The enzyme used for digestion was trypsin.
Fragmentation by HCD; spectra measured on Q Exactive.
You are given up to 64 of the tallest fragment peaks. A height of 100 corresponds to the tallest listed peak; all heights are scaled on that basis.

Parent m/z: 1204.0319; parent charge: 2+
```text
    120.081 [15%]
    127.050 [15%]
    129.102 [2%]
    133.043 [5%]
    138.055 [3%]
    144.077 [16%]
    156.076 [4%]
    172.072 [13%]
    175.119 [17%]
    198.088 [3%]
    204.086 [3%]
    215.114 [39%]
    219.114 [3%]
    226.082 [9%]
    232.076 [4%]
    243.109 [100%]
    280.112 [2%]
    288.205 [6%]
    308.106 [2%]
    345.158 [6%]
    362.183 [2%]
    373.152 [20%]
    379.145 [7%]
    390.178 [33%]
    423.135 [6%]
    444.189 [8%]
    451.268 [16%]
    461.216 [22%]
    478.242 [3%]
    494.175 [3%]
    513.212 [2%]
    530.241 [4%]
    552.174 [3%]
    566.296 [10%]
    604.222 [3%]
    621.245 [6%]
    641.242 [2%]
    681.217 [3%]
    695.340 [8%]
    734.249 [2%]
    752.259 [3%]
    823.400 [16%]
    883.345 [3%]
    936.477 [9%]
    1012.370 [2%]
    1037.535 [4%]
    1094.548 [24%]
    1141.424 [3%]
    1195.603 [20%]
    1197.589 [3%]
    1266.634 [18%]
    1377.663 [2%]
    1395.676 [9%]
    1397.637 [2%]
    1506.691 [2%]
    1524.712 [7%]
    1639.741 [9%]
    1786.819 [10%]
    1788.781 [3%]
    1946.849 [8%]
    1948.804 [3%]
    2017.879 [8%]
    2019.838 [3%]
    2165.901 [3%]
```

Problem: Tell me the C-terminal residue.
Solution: R, arginine.

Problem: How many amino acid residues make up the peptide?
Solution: A total of 20 residues.

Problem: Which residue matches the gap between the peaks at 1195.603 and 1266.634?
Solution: Taking the difference yields 71.031, in agreement with alanine (A), residue mass 71.037.

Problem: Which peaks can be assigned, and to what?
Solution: b2 (243.11), a2 (215.11), b3 (390.18), y9 (1094.55), b4 (461.22), b3-17 (373.15), y10 (1195.60), y11 (1266.63), y1 (175.12), y6 (823.40), y3 (451.27), a1 (144.08), imm(F) (120.08), b1 (172.07), y15 (1786.82), y4 (566.30), y12 (1395.68), y14 (1639.74), y7 (936.48), b2-17 (226.08), y17 (2017.88), y16 (1946.85), b4-17 (444.19), y5 (695.34), y13 (1524.71), internal-FAC(cam) (379.15), internal-C(cam)FD (423.14), y2 (288.21), b5 (621.25), imm(C(cam)) (133.04), y8 (1037.54), internal-AC(cam) (232.08), b7 (883.35), internal-C(cam)FDE (552.17), b5-17 (604.22), internal-AC(cam)FD (494.18), internal-AF (219.11), b9 (1141.42), internal-C(cam)F-28 (280.11), y13-18 (1506.69), internal-C(cam)F (308.11), a3 (362.18), y12-18 (1377.66)

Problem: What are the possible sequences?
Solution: {"(cam)-NAFAC(cam)FDEEATGTIQEDYLR": "85%"}

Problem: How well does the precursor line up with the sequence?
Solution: m/z (calc) = 1204.0290; error = +2.4 ppm.

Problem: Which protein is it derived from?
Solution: Myosin regulatory light chain 12A (MYL12A, P19105), residues 104 to 123; the same sequence is also encoded elsewhere (other genes: 1).

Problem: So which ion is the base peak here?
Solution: Assignment for m/z 243.109: b2, i.e. the first 2 residues (NA), charge 1+.

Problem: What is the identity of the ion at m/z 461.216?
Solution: At m/z 461.216: b4, corresponding to the first 4 residues (NAFA), charge 1+.